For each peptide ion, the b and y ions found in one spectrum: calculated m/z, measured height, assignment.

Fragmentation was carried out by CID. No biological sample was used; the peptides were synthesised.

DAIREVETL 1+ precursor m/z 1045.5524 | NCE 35
300.155 [1] b3
362.192 [1] y3
456.257 [4] b4
461.261 [1] y4
585.299 [4] b5
684.367 [4] b6
746.404 [2] y6
813.410 [24] b7
859.488 [6] y7
914.458 [10] b8
930.525 [100] y8

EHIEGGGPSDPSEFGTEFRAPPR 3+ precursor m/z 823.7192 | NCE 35
255.121 [1] b4++
267.109 [4] b2
272.172 [1] y2
312.143 [1] b6++
340.654 [1] b7++
369.224 [1] y3
372.219 [3] y6++
380.193 [11] b3
389.180 [1] b8++
432.696 [1] b9++
436.741 [1] y7++
440.262 [1] y4
487.264 [1] y8++
490.209 [1] b10++
509.235 [3] b4
515.775 [1] y9++
566.257 [2] b5
582.252 [1] b12++
589.309 [7] y10++
596.363 [1] y5
623.278 [3] b6
653.831 [1] y11++
680.300 [4] b7
697.347 [1] y12++
720.307 [1] b14++
743.431 [2] y6
745.873 [100] y13++
777.353 [1] b8
799.342 [2] b16++
803.386 [9] y14++
864.385 [1] b9
872.474 [1] y7
895.429 [27] y16++
923.940 [25] y17++
937.397 [1] b18++
952.450 [20] y18++
973.521 [1] y8
979.412 [10] b10
980.961 [68] y19++
1015.448 [1] b19++
1030.543 [1] y9
1045.482 [62] y20++
1099.493 [1] b21++
1102.024 [43] y21++
1148.019 [1] b22++
1170.554 [1] y22++
1177.611 [1] y10
1292.539 [1] b13
1306.654 [1] y11
1439.607 [1] b14
1490.739 [1] y13
1726.719 [1] b17

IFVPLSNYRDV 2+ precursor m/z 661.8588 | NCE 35
233.113 [16] y2
261.160 [34] b2
360.228 [22] b3
377.180 [1] y6++
389.214 [2] y3
457.281 [1] b4
482.248 [35] y8++
531.783 [30] y9++
545.806 [2] b9++
552.278 [2] y4
570.365 [3] b5
605.317 [4] y10++
666.321 [1] y5
753.353 [6] y6
771.440 [1] b7
866.437 [2] y7
934.503 [1] b8
963.489 [100] y8
1062.558 [10] y9
1090.604 [1] b9
1205.631 [1] b10
1209.626 [1] y10

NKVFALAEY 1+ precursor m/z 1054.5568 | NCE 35
311.124 [1] y2
342.214 [2] b3
382.161 [1] y3
489.282 [6] b4
495.245 [1] y4
560.319 [14] b5
566.282 [1] y5
673.403 [47] b6
713.350 [6] y6
744.440 [61] b7
812.419 [2] y7
873.483 [100] b8
940.514 [2] y8